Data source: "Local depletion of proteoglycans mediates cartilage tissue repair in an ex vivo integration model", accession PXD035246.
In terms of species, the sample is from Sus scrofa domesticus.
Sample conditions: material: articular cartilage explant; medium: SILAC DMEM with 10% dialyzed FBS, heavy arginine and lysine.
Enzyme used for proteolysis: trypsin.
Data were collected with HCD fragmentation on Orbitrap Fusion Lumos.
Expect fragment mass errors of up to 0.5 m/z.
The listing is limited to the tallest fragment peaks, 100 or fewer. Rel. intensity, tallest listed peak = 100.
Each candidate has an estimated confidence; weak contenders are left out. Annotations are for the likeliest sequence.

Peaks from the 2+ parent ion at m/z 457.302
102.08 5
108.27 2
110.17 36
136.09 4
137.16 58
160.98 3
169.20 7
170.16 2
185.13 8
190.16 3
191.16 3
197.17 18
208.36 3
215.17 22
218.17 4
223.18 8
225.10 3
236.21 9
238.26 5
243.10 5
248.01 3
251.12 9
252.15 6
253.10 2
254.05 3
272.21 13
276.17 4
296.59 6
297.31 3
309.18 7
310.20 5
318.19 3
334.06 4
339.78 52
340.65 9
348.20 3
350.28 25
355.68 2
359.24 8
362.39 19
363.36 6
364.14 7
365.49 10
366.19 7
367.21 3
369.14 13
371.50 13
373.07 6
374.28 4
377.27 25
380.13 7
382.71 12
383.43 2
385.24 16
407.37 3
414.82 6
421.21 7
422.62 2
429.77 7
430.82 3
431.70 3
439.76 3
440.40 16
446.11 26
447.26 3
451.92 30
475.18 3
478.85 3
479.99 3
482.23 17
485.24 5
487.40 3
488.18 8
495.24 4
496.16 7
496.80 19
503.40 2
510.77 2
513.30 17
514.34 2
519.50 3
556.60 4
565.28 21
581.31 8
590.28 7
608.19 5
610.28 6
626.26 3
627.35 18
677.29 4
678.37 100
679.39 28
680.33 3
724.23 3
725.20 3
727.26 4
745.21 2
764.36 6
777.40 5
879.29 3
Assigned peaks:
185.13 y1 +R[Label:13C(6)15N(4)]
272.21 y2 +S
369.14 y3 +P
482.23 y4 +I
581.31 y5 +V
678.37 y6 +P
339.78 y6++
777.40 y7 +V
236.21 b2 +K[Label:13C(6)15N(2)]V
365.49 b7++
218.17 b2-H2O
679.39 y6 iso1
Putative IDs:
1. K[Label:13C(6)15N(2)]VPVIPSR[Label:13C(6)15N(4)] [high]
Mods: a heavy SILAC label on K1 and a heavy SILAC label on R8
Elemental formula: C29[13C]12H74N6[15N]6O10
Bonds covered: 7 of 7
Protein: Proline and arginine rich end leucine rich repeat protein (PRELP, A0A8D0N186)
Protein's organism: Sus scrofa